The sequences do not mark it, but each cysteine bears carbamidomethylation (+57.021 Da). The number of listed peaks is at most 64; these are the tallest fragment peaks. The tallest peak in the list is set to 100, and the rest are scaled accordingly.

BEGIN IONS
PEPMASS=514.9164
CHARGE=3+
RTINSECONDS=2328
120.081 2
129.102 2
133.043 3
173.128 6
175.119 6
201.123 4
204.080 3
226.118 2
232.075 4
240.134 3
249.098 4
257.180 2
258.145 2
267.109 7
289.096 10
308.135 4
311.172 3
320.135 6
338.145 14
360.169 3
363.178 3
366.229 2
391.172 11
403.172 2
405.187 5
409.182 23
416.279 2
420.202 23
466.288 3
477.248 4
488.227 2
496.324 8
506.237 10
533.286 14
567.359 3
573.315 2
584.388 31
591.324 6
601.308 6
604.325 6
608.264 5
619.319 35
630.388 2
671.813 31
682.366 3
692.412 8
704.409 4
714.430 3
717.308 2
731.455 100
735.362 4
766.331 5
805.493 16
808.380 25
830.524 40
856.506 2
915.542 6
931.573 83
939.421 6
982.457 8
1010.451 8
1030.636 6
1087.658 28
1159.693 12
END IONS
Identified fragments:
173.128,a(2)
175.119,y(1)
201.123,b(2)
240.134,b(3)-H2O
258.145,b(3)
363.178,y(3)
403.172,y(4)-NH3
420.202,y(4)
533.286,y(5)
604.325,y(6)
671.813,y(13)(2+)
735.362,y(7)
808.380,b(8)
939.421,b(9)
982.457,a(10)
1010.451,b(10)
Candidate: SLGNVTVDMAIGGMR, carrying a sodium ion in place of a proton (+21.982 Da) at an undetermined site
Conf.: 90%

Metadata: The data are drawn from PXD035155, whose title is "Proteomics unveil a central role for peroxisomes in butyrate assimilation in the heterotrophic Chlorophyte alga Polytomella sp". Sample: Polytomella sp. SAG 198.80. Experimental condition: strain: SAG 198.80; material: cells; medium: HBP medium with butyrate (1 gC/L); time: exponential growth phase. The digesting enzyme was trypsin. MS used: Q Exactive HF.